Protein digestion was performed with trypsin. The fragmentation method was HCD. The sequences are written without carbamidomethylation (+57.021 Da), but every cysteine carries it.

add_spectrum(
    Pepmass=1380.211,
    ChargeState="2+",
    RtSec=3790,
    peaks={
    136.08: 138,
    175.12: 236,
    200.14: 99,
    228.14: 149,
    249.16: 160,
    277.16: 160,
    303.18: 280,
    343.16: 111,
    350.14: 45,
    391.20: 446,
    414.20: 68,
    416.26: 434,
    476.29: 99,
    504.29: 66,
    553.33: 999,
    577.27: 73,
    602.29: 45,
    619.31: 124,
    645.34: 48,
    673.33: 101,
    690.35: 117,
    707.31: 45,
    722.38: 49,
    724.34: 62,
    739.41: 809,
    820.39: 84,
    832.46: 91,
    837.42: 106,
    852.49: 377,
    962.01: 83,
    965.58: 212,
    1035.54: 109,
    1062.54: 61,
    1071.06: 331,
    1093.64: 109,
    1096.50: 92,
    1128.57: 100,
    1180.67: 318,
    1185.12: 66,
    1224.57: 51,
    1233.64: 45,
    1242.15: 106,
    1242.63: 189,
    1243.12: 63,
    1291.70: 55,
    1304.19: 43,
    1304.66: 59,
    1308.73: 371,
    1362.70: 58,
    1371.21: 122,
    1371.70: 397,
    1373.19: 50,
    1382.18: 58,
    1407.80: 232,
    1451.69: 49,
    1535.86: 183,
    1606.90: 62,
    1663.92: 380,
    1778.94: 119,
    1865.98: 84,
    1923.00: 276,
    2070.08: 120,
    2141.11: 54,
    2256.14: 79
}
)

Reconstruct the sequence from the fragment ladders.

Precursor (2+) at m/z 1380.211: neutral mass 2758.407 Da.

y series, reading in from the C-terminus, initial value water plus a proton (19.018):
y1 175.12: +156.10 = R
y2 303.18: +128.06 = Q
y3 416.26: +113.08 = L/I
y4 553.33: +137.07 = H
y5 739.41: +186.08 = W
y6 852.49: +113.08 = L/I
y7 965.58: +113.09 = L/I
y8 1093.64: +128.06 = Q
y9 1180.67: +87.03 = S
y10 1308.73: +128.06 = Q
y11 1407.80: +99.07 = V
y12 1535.86: +128.06 = Q
y13 1606.90: +71.04 = A
y14 1663.92: +57.02 = G
y15 1778.94: +115.02 = D
y16 1865.98: +87.04 = S
y17 1923.00: +57.02 = G
y18 2070.08: +147.08 = F
y19 2141.11: +71.03 = A
y20 2256.14: +115.03 = D
Step from the final y ion to the whole peptide (MH+): 503.27 = an unassigned stretch

b ions in order from the N-terminus, measured from a proton (1.007):
b2 277.16: +276.15 = maybe L/I + Y; order not shown
b3 391.20: +114.04 = N
b4 504.29: +113.09 = L/I
b5 619.31: +115.02 = D
b6 690.35: +71.04 = A
b7 837.42: +147.07 = F
b? 1096.50: +259.08 = maybe C(+57.02) + V, or M + Q; order not shown
b? 1224.57: +128.07 = maybe Q, or A + G; order not shown
b? 1451.69: +227.12 = maybe A + R, or L/I + N, or Q + V; order not shown

Putting the steps together: [276.15]NLDAFGSDGAQVQSQLLWHLQR. This is not a full sequence. Mass does not tell L from I, so L stands for either.

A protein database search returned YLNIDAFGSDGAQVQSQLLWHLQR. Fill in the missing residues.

The gap of 276.15 is YL, calculated 276.147.
Its calculated mass is 2758.383 Da, and the precursor gives 2758.407.

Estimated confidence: near certain, 99%
Peaks accounted for:
* 175.12 = y1
* 303.18 = y2
* 416.26 = y3
* 553.33 = y4
* 739.41 = y5
* 852.49 = y6
* 965.58 = y7
* 1093.64 = y8
* 1180.67 = y9
* 1308.73 = y10
* 1407.80 = y11
* 1535.86 = y12
* 1606.90 = y13
* 1663.92 = y14
* 832.46 = y14^2
* 1778.94 = y15
* 1865.98 = y16
* 1923.00 = y17
* 962.01 = y17^2
* 2070.08 = y18
* 1035.54 = y18^2
* 2141.11 = y19
* 1071.06 = y19^2
* 2256.14 = y20
* 1128.57 = y20^2
* 1185.12 = y21^2
* 1242.15 = y22^2
* 277.16 = b2
* 391.20 = b3
* 504.29 = b4
* 619.31 = b5
* 690.35 = b6
* 837.42 = b7
* 1096.50 = b10
* 1224.57 = b12
* 1451.69 = b14
* 722.38 = y5-NH3
* 1291.70 = y10-NH3
* 1062.54 = y19-NH3^2
* 602.29 = b5-NH3
* 673.33 = b6-NH3
* 820.39 = b7-NH3
* 249.16 = a2
* 476.29 = a4
* 1371.21 = prec-H2O^2
* 1371.70 = prec-NH3^2
* 200.14 = internal LN-CO
* 228.14 = internal LN
* 343.16 = internal NID
* 414.20 = internal NIDA
* 136.08 = imm Y